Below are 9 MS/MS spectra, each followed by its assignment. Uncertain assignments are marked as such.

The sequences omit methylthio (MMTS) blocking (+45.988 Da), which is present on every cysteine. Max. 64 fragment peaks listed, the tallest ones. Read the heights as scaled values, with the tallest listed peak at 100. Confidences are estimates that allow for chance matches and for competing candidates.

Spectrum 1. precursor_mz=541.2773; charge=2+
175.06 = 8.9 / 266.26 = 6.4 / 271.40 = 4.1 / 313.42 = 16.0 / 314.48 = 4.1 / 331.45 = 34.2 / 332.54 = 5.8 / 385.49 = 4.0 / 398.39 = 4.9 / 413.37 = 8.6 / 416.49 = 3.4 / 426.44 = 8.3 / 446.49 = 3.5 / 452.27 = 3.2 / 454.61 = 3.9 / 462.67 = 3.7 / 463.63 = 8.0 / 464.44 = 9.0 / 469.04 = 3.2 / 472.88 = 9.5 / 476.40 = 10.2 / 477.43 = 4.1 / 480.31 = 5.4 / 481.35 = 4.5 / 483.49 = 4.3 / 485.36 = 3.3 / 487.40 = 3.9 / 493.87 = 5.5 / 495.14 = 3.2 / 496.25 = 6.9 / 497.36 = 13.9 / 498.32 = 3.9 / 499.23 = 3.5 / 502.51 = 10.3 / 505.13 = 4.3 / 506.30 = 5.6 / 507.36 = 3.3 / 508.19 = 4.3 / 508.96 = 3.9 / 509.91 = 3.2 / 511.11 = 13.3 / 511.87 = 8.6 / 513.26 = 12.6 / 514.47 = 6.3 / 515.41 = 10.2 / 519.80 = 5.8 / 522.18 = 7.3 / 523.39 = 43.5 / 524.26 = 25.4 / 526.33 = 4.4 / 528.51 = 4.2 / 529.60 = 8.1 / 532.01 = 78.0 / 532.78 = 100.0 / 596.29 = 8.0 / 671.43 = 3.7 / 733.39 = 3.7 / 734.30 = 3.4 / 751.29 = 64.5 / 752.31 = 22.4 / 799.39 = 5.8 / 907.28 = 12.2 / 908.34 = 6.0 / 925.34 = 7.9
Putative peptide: HQQELDRR (70%)
Marked peaks: y1 175.06, b2 266.26, y2 331.45, y7++ 472.88, b4-H2O 505.13, b4-NH3 506.30, b4 523.39, parent-H2O++ 532.01, b6-H2O 733.39, b6 751.29, b6 M+1 752.31, y6-NH3 799.39, b7 907.28, b7 M+1 908.34

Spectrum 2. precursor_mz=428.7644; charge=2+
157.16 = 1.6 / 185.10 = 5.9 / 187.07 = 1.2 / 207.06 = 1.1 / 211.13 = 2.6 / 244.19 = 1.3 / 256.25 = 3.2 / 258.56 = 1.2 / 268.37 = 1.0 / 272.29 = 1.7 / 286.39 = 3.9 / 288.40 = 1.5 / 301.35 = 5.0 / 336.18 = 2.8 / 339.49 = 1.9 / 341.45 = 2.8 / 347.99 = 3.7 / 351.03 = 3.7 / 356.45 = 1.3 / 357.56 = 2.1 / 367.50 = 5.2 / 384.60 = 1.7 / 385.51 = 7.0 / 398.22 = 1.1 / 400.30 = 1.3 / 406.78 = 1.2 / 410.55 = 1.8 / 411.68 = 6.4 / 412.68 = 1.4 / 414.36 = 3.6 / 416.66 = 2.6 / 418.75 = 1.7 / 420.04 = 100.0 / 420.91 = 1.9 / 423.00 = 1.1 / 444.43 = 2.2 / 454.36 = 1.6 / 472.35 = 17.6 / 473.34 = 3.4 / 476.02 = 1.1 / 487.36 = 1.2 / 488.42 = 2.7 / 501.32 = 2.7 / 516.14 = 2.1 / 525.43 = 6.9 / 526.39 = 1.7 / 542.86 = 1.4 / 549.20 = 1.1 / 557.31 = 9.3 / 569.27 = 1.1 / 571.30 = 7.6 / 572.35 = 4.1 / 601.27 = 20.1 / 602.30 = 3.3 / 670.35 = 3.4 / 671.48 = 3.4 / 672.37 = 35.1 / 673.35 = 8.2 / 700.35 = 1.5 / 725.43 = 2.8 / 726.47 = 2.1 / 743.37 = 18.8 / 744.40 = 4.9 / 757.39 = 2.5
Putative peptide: LAAKGATPK (65%)
Marked peaks: b2 185.10, b3 256.25, parent-H2O++ 420.04, y6 601.27, y6 M+1 602.30, y7 672.37, y7 M+1 673.35, y8-H2O 725.43, y8 743.37, y8 M+1 744.40

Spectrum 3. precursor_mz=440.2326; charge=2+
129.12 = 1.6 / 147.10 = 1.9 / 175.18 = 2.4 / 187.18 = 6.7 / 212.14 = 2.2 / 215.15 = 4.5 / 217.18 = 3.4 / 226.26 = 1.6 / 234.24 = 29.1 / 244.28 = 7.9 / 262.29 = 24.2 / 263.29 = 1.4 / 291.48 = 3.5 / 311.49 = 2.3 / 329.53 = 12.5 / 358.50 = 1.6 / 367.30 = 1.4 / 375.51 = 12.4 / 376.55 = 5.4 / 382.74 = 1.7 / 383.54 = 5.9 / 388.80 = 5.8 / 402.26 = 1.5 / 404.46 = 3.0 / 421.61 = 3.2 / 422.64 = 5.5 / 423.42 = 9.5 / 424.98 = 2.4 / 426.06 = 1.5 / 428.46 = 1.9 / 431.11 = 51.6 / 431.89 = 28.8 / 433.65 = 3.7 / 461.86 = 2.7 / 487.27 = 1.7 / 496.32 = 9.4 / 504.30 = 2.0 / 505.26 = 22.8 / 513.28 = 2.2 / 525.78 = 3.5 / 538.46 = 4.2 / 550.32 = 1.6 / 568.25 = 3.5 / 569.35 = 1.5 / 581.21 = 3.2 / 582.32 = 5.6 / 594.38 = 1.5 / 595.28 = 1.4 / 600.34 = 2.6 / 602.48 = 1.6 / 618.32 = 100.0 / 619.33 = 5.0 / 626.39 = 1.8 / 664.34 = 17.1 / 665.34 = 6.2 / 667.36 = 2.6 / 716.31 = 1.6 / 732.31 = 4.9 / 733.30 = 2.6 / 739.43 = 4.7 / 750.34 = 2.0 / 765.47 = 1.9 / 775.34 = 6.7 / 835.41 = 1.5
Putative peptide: NFLESAAK (75%)
Marked peaks: a2 234.24, b2-H2O 244.28, b2 262.29, b3 375.51, y7++ 383.54, parent-H2O++ 431.11, b4 504.30, y5 505.26, y6 618.32, y6 M+1 619.33

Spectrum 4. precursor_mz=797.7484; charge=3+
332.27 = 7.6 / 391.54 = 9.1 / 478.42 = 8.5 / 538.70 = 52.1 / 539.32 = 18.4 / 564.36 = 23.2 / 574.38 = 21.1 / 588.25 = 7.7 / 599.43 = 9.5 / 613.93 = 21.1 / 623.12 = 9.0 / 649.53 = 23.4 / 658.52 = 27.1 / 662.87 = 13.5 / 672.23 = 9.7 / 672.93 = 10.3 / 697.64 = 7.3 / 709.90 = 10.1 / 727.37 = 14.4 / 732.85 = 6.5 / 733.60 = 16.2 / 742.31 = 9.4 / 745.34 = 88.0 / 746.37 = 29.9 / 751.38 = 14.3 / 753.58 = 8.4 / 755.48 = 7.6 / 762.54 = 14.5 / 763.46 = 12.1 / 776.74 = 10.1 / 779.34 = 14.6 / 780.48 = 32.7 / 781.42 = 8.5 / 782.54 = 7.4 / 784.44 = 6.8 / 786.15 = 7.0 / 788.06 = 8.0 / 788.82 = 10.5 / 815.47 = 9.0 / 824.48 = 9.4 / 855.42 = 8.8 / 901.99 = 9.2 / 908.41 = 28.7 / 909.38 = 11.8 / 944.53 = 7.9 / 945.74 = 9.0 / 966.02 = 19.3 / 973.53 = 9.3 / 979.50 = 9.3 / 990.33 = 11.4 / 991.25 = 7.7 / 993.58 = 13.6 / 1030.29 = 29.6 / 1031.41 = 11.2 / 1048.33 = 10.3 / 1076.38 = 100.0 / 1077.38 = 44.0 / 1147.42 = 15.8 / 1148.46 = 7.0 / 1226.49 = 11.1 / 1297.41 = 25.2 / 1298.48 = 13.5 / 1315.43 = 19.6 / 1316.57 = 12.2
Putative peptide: EPAYGAKPAYPVAPAYPVAPAYK (90%)
Chemical formula: C116H167N25O30
Theoretical neutral mass: 2390.2311 Da
Marked peaks: y10++ 538.70, b11-H2O++ 564.36, y11++ 574.38, b13++ 658.52, y13++ 672.23, b14-H2O++ 697.64, b15++ 742.31, y7 745.34, y7 M+1 746.37, a8 786.15, y17++ 901.99, y8 908.41, y8 M+1 909.38, y19++ 966.02, y9 979.50, b10-H2O 1030.29, b10-H2O M+1 1031.41, b10 1048.33, y10 1076.38, y10 M+1 1077.38, y11 1147.42, y11 M+1 1148.46, b12-H2O 1226.49, b13 1315.43, b13 M+1 1316.57

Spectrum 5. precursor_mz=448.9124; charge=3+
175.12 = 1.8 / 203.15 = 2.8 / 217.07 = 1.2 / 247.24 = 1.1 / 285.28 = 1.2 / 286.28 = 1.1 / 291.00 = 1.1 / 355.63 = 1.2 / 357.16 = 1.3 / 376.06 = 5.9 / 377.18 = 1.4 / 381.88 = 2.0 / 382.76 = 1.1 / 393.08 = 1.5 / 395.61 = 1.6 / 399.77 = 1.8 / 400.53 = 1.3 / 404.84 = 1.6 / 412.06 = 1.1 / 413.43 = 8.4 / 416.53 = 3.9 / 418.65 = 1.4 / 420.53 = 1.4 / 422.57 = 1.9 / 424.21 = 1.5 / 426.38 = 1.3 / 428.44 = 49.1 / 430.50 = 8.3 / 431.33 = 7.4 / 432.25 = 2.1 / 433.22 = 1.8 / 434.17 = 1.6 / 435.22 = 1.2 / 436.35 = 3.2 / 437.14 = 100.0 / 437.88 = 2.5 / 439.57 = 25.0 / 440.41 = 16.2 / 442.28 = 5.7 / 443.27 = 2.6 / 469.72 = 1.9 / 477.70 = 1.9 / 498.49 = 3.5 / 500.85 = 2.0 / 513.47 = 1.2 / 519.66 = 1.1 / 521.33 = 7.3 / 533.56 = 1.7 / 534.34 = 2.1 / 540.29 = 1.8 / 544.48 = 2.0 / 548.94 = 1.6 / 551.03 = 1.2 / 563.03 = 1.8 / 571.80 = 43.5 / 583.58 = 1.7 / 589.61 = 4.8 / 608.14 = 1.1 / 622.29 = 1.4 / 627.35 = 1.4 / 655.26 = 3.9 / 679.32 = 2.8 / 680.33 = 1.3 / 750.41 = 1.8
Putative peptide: no reliable match

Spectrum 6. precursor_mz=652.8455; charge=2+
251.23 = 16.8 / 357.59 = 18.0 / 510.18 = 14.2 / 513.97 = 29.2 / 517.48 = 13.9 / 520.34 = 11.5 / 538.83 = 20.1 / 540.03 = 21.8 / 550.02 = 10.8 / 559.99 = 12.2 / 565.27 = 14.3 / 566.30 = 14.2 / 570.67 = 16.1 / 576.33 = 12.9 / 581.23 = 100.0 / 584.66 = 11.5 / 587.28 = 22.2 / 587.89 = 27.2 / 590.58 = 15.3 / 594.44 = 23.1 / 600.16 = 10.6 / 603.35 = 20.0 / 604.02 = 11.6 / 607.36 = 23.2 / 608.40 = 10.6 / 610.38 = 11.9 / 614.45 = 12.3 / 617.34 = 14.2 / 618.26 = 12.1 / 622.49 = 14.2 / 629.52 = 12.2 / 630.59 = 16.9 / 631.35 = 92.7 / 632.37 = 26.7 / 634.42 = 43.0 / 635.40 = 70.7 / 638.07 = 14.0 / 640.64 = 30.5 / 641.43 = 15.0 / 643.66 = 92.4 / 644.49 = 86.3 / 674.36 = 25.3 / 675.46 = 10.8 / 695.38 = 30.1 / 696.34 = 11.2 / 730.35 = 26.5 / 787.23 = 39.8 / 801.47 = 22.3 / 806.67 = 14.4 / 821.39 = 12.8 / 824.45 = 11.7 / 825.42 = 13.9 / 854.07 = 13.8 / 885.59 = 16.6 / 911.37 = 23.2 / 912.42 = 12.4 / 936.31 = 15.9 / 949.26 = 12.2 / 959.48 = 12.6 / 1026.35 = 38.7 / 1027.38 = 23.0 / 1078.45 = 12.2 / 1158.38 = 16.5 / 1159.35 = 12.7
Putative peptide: LINYAVPSGNEK (20%); QPAFISAGDALSK (10%)
The fragments do not clearly separate these candidates.
Marked peaks, taking the likeliest candidate: y10++ 540.03, y6 631.35, y6 M+1 632.37, parent-H2O++ 643.66, b6 674.36, b6 M+1 675.46, y7 730.35, y8 801.47, y10 1078.45

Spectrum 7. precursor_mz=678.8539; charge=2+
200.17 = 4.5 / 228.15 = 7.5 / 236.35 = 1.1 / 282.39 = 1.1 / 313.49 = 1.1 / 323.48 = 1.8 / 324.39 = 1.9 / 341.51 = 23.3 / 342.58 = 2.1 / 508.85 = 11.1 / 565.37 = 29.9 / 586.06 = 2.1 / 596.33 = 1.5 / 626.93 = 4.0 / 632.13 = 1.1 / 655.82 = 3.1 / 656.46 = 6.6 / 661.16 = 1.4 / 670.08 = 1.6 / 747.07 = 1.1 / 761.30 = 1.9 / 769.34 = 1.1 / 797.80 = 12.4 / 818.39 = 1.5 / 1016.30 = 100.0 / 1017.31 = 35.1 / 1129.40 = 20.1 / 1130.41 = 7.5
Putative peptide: NLLPPILCNGTR (50%)
Marked peaks: a2 200.17, b2 228.15, y9++ 508.85, y10++ 565.37, y9 1016.30, y9 M+1 1017.31, y10 1129.40, y10 M+1 1130.41

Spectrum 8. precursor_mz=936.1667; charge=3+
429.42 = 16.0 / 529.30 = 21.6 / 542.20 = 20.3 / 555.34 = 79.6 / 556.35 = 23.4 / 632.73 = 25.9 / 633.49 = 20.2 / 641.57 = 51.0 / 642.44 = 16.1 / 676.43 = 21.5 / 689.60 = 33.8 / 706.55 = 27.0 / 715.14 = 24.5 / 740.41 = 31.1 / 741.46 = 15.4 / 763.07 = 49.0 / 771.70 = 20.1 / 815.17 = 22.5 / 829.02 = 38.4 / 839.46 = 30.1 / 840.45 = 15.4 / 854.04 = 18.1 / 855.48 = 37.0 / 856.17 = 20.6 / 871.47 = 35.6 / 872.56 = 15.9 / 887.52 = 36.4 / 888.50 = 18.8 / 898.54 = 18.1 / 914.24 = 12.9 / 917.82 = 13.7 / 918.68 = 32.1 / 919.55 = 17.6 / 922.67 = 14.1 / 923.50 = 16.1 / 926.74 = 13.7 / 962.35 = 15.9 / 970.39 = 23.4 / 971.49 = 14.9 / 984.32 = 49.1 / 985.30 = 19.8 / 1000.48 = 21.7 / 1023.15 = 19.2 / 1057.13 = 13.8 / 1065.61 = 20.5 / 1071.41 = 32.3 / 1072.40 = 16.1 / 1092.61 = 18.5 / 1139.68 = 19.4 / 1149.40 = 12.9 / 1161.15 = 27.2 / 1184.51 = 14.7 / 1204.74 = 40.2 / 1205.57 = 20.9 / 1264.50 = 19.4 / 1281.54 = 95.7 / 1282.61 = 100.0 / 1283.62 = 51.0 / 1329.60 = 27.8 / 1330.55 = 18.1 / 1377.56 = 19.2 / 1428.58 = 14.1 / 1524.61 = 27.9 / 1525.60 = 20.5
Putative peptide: IKGVSHADDLLDIFPLTMYFPERK as its M+1 isotope (90%)
Chemical formula: C130H201N31O36S
Theoretical neutral mass: 2804.4571 Da
Marked peaks: y4 529.30, b12++ 632.73, y5 676.43, b13++ 689.60, b14++ 763.07, y12++ 771.70, y13++ 829.02, y6 839.46, y6 M+1 840.45, y22+++ 855.48, b17++ 918.68, b9 923.50, y7 970.39, y7 M+1 971.49, b18++ 984.32, y17++ 1057.13, b19++ 1065.61, y8 1071.41, y8 M+1 1072.40, y18++ 1092.61, b11 1149.40, y19++ 1161.15, y9 1184.51, y20++ 1204.74, b12 or y10-NH3 1264.50, y10 1281.54, y22++ 1282.61, b13 1377.56, y11 1428.58, b14 or y12-NH3 1524.61

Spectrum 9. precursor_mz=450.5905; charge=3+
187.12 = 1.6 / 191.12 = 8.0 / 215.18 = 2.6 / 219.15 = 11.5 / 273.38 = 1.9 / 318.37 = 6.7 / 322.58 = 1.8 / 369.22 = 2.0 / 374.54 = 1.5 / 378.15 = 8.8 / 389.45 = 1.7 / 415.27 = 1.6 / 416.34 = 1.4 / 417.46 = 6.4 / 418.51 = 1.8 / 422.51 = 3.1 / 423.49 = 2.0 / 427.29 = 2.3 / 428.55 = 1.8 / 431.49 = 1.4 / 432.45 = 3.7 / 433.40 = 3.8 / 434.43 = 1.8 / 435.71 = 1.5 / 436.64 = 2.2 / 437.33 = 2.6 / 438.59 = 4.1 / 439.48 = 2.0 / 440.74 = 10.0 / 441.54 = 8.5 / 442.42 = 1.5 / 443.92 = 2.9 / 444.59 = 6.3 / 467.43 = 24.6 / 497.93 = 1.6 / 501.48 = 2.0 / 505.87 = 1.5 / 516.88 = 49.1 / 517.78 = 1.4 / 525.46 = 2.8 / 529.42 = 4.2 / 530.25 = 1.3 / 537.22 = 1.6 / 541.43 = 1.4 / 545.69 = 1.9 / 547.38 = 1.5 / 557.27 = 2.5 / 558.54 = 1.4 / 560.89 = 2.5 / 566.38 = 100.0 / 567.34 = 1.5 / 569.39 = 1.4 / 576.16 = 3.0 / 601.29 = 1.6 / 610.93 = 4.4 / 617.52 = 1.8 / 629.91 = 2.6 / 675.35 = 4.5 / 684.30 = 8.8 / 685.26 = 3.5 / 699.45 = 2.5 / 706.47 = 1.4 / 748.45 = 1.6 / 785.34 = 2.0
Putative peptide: AFVVGKPEAYLR (85%)
Chemical formula: C64H100N16O16
Theoretical neutral mass: 1348.7503 Da
Marked peaks: b2 219.15, b3 318.37, y10+++ 378.15, b4 417.46, b4 M+1 418.51, y3-H2O 433.40, y8++ 467.43, y9++ 516.88, y10++ 566.38, b7 699.45

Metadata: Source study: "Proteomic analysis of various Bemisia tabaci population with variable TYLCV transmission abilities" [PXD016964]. This sample is of Bemisia tabaci origin. Sample details: material: whole adult insects; medium: cotton seedlings. The enzyme used for digestion was trypsin. These spectra were measured on LTQ Orbitrap Velos. The fragment scans are low resolution (about ±0.5 m/z).